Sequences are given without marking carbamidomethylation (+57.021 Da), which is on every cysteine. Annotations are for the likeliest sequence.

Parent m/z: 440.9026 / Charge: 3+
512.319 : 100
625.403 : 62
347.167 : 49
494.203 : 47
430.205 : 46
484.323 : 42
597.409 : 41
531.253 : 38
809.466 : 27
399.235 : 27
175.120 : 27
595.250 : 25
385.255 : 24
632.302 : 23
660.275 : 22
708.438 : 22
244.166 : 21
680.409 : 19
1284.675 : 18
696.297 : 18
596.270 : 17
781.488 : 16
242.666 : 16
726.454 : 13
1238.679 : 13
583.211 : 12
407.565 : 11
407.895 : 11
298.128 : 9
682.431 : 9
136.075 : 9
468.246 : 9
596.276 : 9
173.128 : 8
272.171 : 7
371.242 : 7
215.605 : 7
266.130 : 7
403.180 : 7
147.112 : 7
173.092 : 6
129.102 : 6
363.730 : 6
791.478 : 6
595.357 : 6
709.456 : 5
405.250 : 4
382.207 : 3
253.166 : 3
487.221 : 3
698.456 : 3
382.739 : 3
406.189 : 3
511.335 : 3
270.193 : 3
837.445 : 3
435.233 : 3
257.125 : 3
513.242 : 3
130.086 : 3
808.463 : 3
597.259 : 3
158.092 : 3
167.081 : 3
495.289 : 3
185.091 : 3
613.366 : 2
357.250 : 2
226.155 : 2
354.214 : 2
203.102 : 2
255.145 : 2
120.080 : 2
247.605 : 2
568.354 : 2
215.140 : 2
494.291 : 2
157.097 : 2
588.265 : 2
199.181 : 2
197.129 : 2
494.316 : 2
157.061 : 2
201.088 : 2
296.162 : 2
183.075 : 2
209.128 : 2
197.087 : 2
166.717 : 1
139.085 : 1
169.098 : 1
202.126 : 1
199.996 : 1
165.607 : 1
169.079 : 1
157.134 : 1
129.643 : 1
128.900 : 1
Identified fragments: 512.319 b4, 625.403 b5, 347.167 y3, 494.203 y4, 430.205 y4-CH4SO, 484.323 a4, 597.409 a5, 531.253 y5-CH4SO, 399.235 b3, 175.120 y1, 595.250 y5, 632.302 y6-CH4SO, 708.438 b6-H2O, 696.297 y6, 726.454 b6, 298.128 y5++, 371.242 a3, 215.605 y4-CH4SO++, 266.130 y5-CH4SO++, 363.730 b6++, 405.250 b7-H2O++, 382.207 b3-NH3, 253.166 b2-NH3, 698.456 a6, 270.193 b2, 435.233 precursor-NH3+++, 158.092 y1-NH3, 495.289 b4-NH3, 185.091 TT-H2O internal, 203.102 TT internal, 247.605 y4++, 215.140 LT internal, 197.129 LT-H2O internal
Assignment: LRELLTTM(+15.99)GDR
Match confidence: 0.99
Modifications: oxidation on M8
Chemical formula: C54H97N17O19S
Calculated mass: 1319.6867 Da
Bond coverage: 8 of 10
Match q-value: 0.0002
Taxon: Spodoptera frugiperda
Order taken from the database: L1-R2, G9-D10

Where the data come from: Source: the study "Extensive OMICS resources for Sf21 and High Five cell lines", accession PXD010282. Species listed for the study: Spodoptera frugiperda and Trichoplusia ni. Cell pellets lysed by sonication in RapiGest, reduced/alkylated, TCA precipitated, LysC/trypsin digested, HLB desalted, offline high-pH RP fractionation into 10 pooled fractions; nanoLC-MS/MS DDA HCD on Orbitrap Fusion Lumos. Conditions of this sample: strain: High Five; material: cells; extract: tryptic peptides, high pH reversed-phase prefractionated; method: MaxQuant Andromeda peak list, HCD FTMS. Digested with trypsin. Multiply charged fragments may be listed at their singly charged m/z, since the data were charge-deconvoluted.